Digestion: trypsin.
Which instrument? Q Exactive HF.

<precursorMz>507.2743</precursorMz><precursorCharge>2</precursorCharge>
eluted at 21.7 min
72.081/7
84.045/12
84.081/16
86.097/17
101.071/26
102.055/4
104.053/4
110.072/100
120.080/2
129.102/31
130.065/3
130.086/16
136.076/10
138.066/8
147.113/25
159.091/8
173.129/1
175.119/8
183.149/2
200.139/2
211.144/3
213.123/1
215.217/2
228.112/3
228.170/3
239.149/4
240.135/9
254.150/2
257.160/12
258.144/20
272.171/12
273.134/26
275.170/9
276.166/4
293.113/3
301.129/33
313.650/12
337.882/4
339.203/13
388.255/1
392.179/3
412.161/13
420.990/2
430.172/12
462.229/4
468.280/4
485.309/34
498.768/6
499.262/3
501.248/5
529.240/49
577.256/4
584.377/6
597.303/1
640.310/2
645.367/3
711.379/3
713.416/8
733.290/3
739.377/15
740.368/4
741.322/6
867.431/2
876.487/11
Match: YEHVPLQK
Certainty: leaning, 65%
Other possibilities: YEHVPQLK [doubtful, 5%]
The order of two neighbouring residues is in doubt.
Observed mass: 1012.534 Da
Ions assigned (first sequence):
| m/z | ion |
|---|---|
| 72.081 | immonium V |
| 84.045 | immonium E-H2O |
| 84.081 | immonium K-NH3 |
| 86.097 | immonium L/I |
| 101.071 | immonium Q |
| 102.055 | immonium E |
| 110.072 | immonium H |
| 129.102 | y1-H2O |
| 130.086 | y1-NH3 |
| 136.076 | immonium Y |
| 147.113 | y1 |
| 183.149 | internal PL-CO |
| 211.144 | internal PL |
| 257.160 | y2-H2O |
| 258.144 | y2-NH3 |
| 275.170 | y2 |
| 293.113 | b2 |
| 313.650 | b5^2 |
| 339.203 | internal PLQ |
| 388.255 | y3 |
| 412.161 | b3-H2O |
| 430.172 | b3 |
| 468.280 | y4-NH3 |
| 485.309 | y4 |
| 501.248 | a4 |
| 529.240 | b4 |
| 584.377 | y5 |
| 711.379 | a6 |
| 739.377 | b6 |
| 867.431 | b7 |